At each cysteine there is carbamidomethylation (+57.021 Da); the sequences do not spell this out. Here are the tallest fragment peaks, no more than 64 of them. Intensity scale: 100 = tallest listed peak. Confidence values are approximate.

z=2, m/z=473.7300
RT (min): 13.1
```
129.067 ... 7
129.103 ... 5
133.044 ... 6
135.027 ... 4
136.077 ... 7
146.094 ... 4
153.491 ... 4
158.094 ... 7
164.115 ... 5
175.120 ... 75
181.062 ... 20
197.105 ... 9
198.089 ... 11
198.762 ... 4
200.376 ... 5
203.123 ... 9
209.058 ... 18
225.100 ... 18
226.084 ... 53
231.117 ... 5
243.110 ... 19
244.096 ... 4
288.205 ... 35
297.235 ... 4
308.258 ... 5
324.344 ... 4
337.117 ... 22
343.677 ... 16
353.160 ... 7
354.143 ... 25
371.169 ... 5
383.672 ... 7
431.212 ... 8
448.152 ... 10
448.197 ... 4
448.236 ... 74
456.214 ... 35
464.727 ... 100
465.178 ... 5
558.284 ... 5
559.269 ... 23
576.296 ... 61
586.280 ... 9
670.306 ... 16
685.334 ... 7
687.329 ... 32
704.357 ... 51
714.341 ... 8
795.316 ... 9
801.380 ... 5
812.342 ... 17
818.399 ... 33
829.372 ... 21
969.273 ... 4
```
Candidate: QNQQCLR, probability 0.99
Modifications: only the fixed ones | Elemental formula: C36H63N15O13S | Monoisotopic mass: 945.4450 Da | Error: +0.4 ppm | Bonds covered: 6 of 6 | Species: Trichoplusia ni
Peak identities: {"175.120": "y1+", "288.205": "y2+", "448.236": "y3+", "576.296": "y4+", "704.357": "y5+", "818.399": "y6+", "243.110": "b2+", "371.169": "b3+", "158.094": "y1-NH3+", "431.212": "y3-NH3+", "558.284": "y4-H2O+", "559.269": "y4-NH3+", "687.329": "y5-NH3+", "225.100": "b2-H2O+", "226.084": "b2-NH3+", "353.160": "b3-H2O+", "354.143": "b3-NH3+", "464.727": "prec-H2O++", "133.044": "C(cam) immonium"}

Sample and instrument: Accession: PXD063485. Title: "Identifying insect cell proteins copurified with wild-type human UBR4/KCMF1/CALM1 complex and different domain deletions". Species: Trichoplusia ni. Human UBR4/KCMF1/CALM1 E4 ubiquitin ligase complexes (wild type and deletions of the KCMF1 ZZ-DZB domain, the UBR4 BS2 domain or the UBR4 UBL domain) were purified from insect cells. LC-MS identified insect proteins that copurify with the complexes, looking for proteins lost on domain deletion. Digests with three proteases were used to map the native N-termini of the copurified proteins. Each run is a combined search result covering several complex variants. Experimental condition: strain: High Five cells; material: purified recombinant human UBR4/KCMF1/CALM1 complex with copurified insect proteins; extract: HisTrap affinity and size-exclusion purification. Digestion enzyme: trypsin. The peptide ions were fragmented by HCD; the mass spectrometer was Orbitrap Exploris 480.